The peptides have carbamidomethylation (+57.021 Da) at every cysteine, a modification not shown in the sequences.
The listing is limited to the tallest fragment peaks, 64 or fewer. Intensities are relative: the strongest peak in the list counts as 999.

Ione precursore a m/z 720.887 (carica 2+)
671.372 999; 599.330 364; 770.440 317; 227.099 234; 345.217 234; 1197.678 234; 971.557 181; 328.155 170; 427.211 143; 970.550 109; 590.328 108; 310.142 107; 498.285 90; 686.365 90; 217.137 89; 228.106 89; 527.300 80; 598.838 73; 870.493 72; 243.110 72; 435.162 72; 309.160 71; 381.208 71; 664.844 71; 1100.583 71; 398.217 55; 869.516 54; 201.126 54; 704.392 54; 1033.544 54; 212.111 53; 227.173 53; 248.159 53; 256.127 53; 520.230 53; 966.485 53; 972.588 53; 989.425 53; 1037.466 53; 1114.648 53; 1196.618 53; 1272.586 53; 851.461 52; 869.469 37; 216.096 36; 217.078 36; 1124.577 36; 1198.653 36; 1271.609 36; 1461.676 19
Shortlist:
#1 LMPETVVPGTAPTK 90%
Modifications: none
Calculated mass: 1439.7694 Da
Backbone bonds with an ion: 7 of 13
Measured neutral mass: 1439.759 Da
Annotation:
671.372 999 [y7]; 599.330 364 [unassigned]; 770.440 317 [y8]; 227.099 234 [unassigned]; 345.217 234 [y3]; 1197.678 234 [unassigned]; 971.557 181 [unassigned]; 328.155 170 [unassigned]; 427.211 143 [unassigned]; 970.550 109 [y10]; 590.328 108 [y12-NH3++]; 310.142 107 [unassigned]; 498.285 90 [unassigned]; 686.365 90 [unassigned]; 217.137 89 [a2]; 228.106 89 [unassigned]; 527.300 80 [unassigned]; 598.838 73 [y12++]; 870.493 72 [unassigned]; 243.110 72 [unassigned]; 435.162 72 [unassigned]; 309.160 71 [unassigned]; 381.208 71 [unassigned]; 664.844 71 [unassigned]; 1100.583 71 [unassigned]; 398.217 55 [unassigned]; 869.516 54 [y9]; 201.126 54 [unassigned]; 704.392 54 [unassigned]; 1033.544 54 [unassigned]; 212.111 53 [unassigned]; 227.173 53 [unassigned]; 248.159 53 [y2]; 256.127 53 [unassigned]; 520.230 53 [unassigned]; 966.485 53 [unassigned]; 972.588 53 [unassigned]; 989.425 53 [unassigned]; 1037.466 53 [unassigned]; 1114.648 53 [unassigned]; 1196.618 53 [unassigned]; 1272.586 53 [unassigned]; 851.461 52 [unassigned]; 869.469 37 [unassigned]; 216.096 36 [unassigned]; 217.078 36 [unassigned]; 1124.577 36 [unassigned]; 1198.653 36 [unassigned]; 1271.609 36 [unassigned]; 1461.676 19 [unassigned]

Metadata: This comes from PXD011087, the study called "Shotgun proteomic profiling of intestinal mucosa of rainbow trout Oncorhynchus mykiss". Sample origin: Oncorhynchus mykiss. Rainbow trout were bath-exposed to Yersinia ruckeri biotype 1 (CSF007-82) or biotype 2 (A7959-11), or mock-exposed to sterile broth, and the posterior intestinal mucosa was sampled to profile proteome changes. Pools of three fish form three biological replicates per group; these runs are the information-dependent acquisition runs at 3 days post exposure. Protein cleavage by trypsin. Data acquired on TripleTOF 5600.